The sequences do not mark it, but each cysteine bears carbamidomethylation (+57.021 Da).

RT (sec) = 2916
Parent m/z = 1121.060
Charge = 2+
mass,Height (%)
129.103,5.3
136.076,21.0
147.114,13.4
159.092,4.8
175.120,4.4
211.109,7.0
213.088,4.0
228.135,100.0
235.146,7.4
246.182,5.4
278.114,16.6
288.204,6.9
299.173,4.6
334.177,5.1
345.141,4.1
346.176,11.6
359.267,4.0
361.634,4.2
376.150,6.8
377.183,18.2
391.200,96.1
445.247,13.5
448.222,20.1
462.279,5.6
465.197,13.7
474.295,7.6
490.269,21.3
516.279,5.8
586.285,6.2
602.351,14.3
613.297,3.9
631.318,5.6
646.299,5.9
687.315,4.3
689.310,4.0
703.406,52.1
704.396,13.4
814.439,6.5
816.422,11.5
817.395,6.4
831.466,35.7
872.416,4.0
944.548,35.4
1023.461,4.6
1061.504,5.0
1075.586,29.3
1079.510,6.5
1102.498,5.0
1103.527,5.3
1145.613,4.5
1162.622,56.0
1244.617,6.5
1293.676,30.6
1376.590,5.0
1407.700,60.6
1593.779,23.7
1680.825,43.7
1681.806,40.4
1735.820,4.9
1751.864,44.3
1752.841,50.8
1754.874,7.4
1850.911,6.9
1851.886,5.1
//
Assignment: LNYVASWNMSMLQTQDLVK [near certain]
Monoisotopic mass: 2240.0970 Da
Cleavages seen: 17 of 18
Species: Homo sapiens
Measured neutral mass: 2240.105 Da
Order taken from the database: L1-N2
What each peak is: y1-18 = 129.103; imm Y = 136.076; y1 = 147.114; imm W = 159.092; b2-17 = 211.109; b2 = 228.135; y2 = 246.182; int(NY) = 278.114; int(YVA) = 334.177; int(TQD) = 345.141; y3 = 359.267; int(NYV) = 377.183; b3 = 391.200; int(NYVA) = 448.222; y4 = 474.295; b4 = 490.269; y5 = 602.351; b6-17 = 631.318; y6 = 703.406; y7-17 = 814.439; b7-18 = 816.422; b7-17 = 817.395; y7 = 831.466; y8 = 944.548; b9-18 = 1061.504; y9 = 1075.586; b9 = 1079.510; y10-17 = 1145.613; y10 = 1162.622; y11 = 1293.676; y12 = 1407.700; y13 = 1593.779; y14 = 1680.825; y15 = 1751.864; y16 = 1850.911

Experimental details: Species: Homo sapiens. Acquired with HCD fragmentation.